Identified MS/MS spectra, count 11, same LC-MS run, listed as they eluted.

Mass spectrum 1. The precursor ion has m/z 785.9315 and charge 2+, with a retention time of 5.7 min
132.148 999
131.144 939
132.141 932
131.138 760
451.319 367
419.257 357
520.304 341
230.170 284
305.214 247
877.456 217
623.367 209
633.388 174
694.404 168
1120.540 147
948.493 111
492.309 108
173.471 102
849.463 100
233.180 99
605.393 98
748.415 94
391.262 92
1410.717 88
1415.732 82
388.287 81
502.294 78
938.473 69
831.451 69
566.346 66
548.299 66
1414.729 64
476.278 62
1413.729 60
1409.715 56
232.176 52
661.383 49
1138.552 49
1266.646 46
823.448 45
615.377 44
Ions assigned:
305.214,cleaved tag
391.262,a(1)
419.257,b(1)
451.319,y(1)
492.309,a(2)
502.294,b(2)-H2O
520.304,b(2)
566.346,y(2)
605.393,a(3)
615.377,b(3)-H2O
623.367,y(3)
633.388,b(3)
694.404,y(4)
748.415,b(4)
823.448,y(5)
849.463,a(5)
877.456,b(5)
938.473,y(6)
948.493,b(6)
1120.540,b(8)
Rank 1: [iTRAQ8plex]-NTIS[Formyl]EAGDK[iTRAQ8plex]
Conf.: 0.90

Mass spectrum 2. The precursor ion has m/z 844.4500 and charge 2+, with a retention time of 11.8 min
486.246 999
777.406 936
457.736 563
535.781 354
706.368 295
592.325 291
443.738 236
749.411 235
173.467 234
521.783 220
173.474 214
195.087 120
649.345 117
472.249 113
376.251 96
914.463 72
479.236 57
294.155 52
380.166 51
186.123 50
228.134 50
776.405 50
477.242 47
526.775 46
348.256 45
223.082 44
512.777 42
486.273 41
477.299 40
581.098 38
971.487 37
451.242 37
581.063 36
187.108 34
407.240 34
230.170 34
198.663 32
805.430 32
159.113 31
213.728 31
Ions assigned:
187.108,y(2)-H2O
195.087,int. HG
228.134,int. IN
294.155,int. HGV
348.256,a(1)
376.251,b(1)
407.240,int. HGVI
457.736,b(7)++
477.242,b(8)-H2O++
477.299,b(2)
486.246,b(8)++
526.775,b(9)-H2O++
535.781,b(9)++
592.325,b(3)
649.345,b(4)
706.368,b(5)
749.411,a(6)
777.406,b(6)
914.463,b(7)
971.487,b(8)
Rank 1: [iTRAQ8plex]-ATDGGAHGVINVSVS
Conf.: 0.99

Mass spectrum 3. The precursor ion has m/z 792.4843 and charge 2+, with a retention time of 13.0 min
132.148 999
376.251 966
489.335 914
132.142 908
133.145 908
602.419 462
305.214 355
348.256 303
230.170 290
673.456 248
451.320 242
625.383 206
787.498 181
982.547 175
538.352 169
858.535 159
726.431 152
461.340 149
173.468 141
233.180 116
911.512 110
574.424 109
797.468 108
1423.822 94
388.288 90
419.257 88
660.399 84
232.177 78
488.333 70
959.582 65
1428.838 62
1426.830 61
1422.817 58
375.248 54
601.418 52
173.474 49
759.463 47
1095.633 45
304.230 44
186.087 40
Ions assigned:
186.087,int. AN
305.214,cleaved tag
348.256,a(1)
376.251,b(1)
451.320,y(1)
461.340,a(2)
489.335,b(2)
538.352,y(2)
574.424,a(3)
602.419,b(3)
625.383,y(3)
673.456,b(4)
726.431,y(4)
787.498,b(5)
797.468,y(5)
858.535,b(6)
911.512,y(6)
959.582,b(7)
982.547,y(7)
1095.633,y(8)
Rank 1: [iTRAQ8plex]-ALIANATSSK[iTRAQ8plex]
Conf.: 0.99

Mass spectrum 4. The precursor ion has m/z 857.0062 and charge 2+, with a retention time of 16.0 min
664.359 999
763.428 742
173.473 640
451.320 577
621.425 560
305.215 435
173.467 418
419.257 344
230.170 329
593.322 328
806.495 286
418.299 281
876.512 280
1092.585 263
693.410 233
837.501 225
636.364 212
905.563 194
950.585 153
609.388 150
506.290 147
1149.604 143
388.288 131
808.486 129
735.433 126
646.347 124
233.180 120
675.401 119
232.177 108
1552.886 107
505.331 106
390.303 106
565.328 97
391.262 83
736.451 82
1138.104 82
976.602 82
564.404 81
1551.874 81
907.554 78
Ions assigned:
305.215,cleaved tag
391.262,a(1)
419.257,b(1)
451.320,y(1)
506.290,b(2)
564.404,y(2)
565.328,a(3)
593.322,b(3)
621.425,y(3)
636.364,a(4)
646.347,b(4)-H2O
664.359,b(4)
735.433,a(5)
736.451,y(4)
763.428,b(5)
837.501,y(5)
876.512,b(6)
950.585,y(6)
1092.585,b(8)
1149.604,b(9)
Rank 1: [iTRAQ8plex]-NSSAVITDGLK[iTRAQ8plex]
Conf.: 0.99

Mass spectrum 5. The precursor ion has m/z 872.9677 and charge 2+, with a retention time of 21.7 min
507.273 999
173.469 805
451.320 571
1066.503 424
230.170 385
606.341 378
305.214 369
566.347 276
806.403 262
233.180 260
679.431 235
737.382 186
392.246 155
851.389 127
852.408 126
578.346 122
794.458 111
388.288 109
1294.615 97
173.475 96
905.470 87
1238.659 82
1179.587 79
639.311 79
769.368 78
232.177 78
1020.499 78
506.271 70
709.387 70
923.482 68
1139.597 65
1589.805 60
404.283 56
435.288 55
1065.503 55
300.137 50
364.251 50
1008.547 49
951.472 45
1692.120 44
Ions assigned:
305.214,cleaved tag
364.251,a(1)
392.246,b(1)
451.320,y(1)
507.273,b(2)
566.347,y(2)
578.346,a(3)
606.341,b(3)
679.431,y(3)
709.387,a(4)
737.382,b(4)
794.458,y(4)
852.408,b(5)
923.482,a(6)
951.472,b(6)
1008.547,y(6)
1066.503,b(7)
1139.597,y(7)
1179.587,b(8)
1238.659,y(8)
1294.615,b(9)
Rank 1: [iTRAQ8plex]-SDVMS[Formyl]VDIDK[iTRAQ8plex]
Conf.: 0.90

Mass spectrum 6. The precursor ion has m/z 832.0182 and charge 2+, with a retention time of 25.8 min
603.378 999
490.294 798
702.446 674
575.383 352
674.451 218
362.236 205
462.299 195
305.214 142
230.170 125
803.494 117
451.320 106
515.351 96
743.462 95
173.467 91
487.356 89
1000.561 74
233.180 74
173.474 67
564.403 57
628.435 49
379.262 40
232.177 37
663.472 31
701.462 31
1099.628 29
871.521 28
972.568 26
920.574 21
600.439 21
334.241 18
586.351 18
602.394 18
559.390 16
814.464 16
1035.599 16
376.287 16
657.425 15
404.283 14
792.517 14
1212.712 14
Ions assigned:
305.214,cleaved tag
451.320,y(1)
487.356,a(2)
515.351,b(2)
564.403,y(2)
600.439,a(3)
628.435,b(3)
663.472,y(3)
743.462,b(4)
792.517,y(4)
871.521,b(5)
920.574,y(5)
972.568,a(6)
1000.561,b(6)
1035.599,y(6)
1099.628,b(7)
1212.712,b(8)
Rank 1: [iTRAQ8plex]-PIIDQEVLK[iTRAQ8plex]
Conf.: 0.90

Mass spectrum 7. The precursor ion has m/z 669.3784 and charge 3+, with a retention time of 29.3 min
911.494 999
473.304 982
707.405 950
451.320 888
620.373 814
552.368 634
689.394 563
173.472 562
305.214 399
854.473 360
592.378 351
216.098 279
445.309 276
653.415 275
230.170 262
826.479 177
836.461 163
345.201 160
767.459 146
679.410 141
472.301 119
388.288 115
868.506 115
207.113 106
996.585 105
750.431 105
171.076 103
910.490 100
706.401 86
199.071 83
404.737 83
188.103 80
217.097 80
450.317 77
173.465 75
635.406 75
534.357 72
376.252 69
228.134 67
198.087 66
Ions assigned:
188.103,int. NT-CO
198.087,int. NT-H2O
216.098,int. NT
228.134,int. IN
305.214,cleaved tag
445.309,a(2)
451.320,y(1)
473.304,b(2)
534.357,y(2)-H2O
552.368,y(2)
592.378,a(3)
620.373,b(3)
635.406,y(3)-H2O
653.415,y(3)
679.410,a(4)
689.394,b(4)-H2O
707.405,b(4)
750.431,y(4)-NH3
767.459,y(4)
826.479,a(5)
836.461,b(5)-H2O
854.473,b(5)
868.506,y(5)
911.494,b(6)
Rank 1: [iTRAQ8plex]-PAFSFGINTNTTK[iTRAQ8plex]
Conf.: 0.99

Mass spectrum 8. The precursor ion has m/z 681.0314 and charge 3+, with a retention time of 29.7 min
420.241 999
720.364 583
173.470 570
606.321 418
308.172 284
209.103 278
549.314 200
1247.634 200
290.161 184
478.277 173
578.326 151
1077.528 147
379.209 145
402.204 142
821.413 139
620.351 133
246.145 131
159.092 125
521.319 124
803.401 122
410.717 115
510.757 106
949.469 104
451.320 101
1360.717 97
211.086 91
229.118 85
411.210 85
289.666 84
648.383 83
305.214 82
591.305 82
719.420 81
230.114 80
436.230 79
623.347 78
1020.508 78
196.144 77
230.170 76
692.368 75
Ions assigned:
159.092,Imm-W
209.103,int. HA
229.118,y(2)-NH3
230.114,int. TQ
246.145,y(2)
305.214,cleaved tag
308.172,int. GLH
379.209,int. GLHA
420.241,b(1)
436.230,int. HAVQ
578.326,a(2)
606.321,b(2)
692.368,a(3)
720.364,b(3)
803.401,b(4)-H2O
821.413,b(4)
949.469,b(5)
1020.508,b(6)
1077.528,b(7)
1247.634,b(9)
1360.717,b(10)
Rank 1: [iTRAQ8plex]-DWNTQAGLGLHAVQLN
Conf.: 0.99

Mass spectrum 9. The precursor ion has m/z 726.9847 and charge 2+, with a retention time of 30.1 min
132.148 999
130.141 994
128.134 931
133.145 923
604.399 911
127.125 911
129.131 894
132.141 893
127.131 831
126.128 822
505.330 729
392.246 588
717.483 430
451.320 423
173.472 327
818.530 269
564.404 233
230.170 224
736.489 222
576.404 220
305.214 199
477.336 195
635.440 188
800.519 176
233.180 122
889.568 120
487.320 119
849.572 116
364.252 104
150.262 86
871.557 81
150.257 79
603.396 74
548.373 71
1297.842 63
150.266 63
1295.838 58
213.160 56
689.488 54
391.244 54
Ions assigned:
305.214,cleaved tag
364.252,a(1)
392.246,b(1)
451.320,y(1)
477.336,a(2)
487.320,b(2)-H2O
505.330,b(2)
564.404,y(2)
576.404,a(3)
604.399,b(3)
635.440,y(3)
689.488,a(4)
717.483,b(4)
736.489,y(4)
800.519,b(5)-H2O
818.530,b(5)
849.572,y(5)
871.557,b(6)-H2O
889.568,b(6)
Rank 1: [iTRAQ8plex]-SLVITALK[iTRAQ8plex]
Conf.: 0.99

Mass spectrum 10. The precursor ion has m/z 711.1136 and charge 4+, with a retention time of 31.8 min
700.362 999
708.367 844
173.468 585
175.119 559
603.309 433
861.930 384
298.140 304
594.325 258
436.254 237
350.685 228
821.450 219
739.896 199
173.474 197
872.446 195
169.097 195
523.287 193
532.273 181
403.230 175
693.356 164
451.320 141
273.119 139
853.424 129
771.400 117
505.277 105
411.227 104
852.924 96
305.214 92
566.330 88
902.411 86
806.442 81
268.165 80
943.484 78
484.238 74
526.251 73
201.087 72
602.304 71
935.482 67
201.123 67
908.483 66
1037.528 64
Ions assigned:
169.097,int. AP
175.119,y(1)
201.087,int. AE
201.123,int. IS
273.119,y(2)-NH3
298.140,int. PAE
305.214,cleaved tag
350.685,y(6)++
403.230,y(3)
411.227,int. PAEI
436.254,b(1)
505.277,b(2)-H2O
523.287,b(2)
526.251,int. PAEID
532.273,y(4)
566.330,a(3)
594.325,b(3)
603.309,y(5)
700.362,y(6)
708.367,b(4)
771.400,y(7)
821.450,b(5)
908.483,b(6)
1037.528,b(7)
Rank 1: [iTRAQ8plex]-MSANISETTAMITDIANAPAEIDR at M+2
Conf.: 0.98

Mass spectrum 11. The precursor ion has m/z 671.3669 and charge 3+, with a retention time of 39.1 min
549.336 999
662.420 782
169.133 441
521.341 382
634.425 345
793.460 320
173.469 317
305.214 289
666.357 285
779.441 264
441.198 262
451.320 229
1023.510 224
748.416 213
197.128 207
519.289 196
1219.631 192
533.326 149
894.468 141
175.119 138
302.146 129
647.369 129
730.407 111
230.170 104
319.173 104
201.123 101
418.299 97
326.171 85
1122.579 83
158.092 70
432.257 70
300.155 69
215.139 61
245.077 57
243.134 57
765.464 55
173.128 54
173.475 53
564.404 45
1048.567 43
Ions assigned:
158.092,y(1)-NH3
169.133,int. PV-CO
173.128,int. SI-CO
175.119,y(1)
197.128,int. PV
201.123,int. SI
245.077,int. ED
302.146,y(3)-NH3
305.214,cleaved tag
319.173,y(3)
326.171,int. PVE
432.257,y(4)
441.198,int. PVED
519.289,y(5)
521.341,a(2)
549.336,b(2)
634.425,a(3)
662.420,b(3)
666.357,y(6)
765.464,a(4)
779.441,y(7)
793.460,b(4)
894.468,y(8)
1023.510,y(9)
1122.579,y(10)
1219.631,y(11)
Rank 1: [iTRAQ8plex]-PFLMPVEDIFSISGR
Conf.: 0.99

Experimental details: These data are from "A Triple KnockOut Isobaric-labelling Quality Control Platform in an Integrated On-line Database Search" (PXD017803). Biological source: Saccharomyces cerevisiae. The digestion used trypsin. Fragmentation mode: HCD.